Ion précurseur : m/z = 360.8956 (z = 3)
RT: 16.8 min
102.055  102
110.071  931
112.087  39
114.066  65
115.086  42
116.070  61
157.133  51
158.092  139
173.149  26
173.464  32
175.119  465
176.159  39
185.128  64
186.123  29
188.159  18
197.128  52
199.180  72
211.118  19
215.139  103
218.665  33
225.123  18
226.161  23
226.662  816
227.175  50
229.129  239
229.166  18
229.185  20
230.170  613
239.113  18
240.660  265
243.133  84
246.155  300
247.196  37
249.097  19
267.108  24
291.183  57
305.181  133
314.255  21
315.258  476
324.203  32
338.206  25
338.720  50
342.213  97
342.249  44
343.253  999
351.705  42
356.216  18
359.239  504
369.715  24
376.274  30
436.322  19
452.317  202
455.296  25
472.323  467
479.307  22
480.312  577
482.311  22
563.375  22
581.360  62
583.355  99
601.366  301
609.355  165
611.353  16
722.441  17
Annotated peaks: {"175.119": "y1", "246.155": "y2", "359.239": "y3", "472.323": "y4", "601.366": "y5", "369.715": "y6++", "343.253": "b1", "480.312": "b2", "240.660": "b2++", "609.355": "b3", "305.181": "b3++", "722.441": "b4", "158.092": "y1-NH3", "229.129": "y2-NH3", "342.213": "y3-NH3", "455.296": "y4-NH3", "583.355": "y5-H2O", "315.258": "a1", "452.317": "a2", "581.360": "a3", "157.133": "int. LA-CO", "185.128": "int. LA", "199.180": "int. LL-CO", "215.139": "int. EL-CO", "225.123": "int. EL-H2O", "227.175": "int. LL", "239.113": "int. HE-CO", "243.133": "int. EL", "249.097": "int. HE-H2O", "267.108": "int. HE", "338.206": "int. ELL-H2O", "356.216": "int. ELL", "102.055": "imm(E)", "110.071": "imm(H)", "112.087": "imm(R-NH3)", "230.170": "cleaved tag"}
Leading candidate: (+229.16)-LHELLAR [firm]
Modified residues: a TMT 6/10/11-plex tag on the N-terminus
Chemical formula: C46[13C]4H86N13[15N]O12
Precursor mass error: -0.4 ppm
Cleavages seen: 6 of 6
Organism: Chaetomium thermophilum
Precursor neutral mass: 1079.665 Da

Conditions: The sample derives from Thermochaetoides thermophila. Conditions of this sample: strain: CGMCC 3.17990; material: mycelium; medium: CCM medium; time: 3 days growth; temperature: 30, 50 and 55 °C mixed in one TMT set; fraction: 2. Protease for the digest: trypsin. Acquisition details: instrument Q Exactive Plus, fragmentation HCD.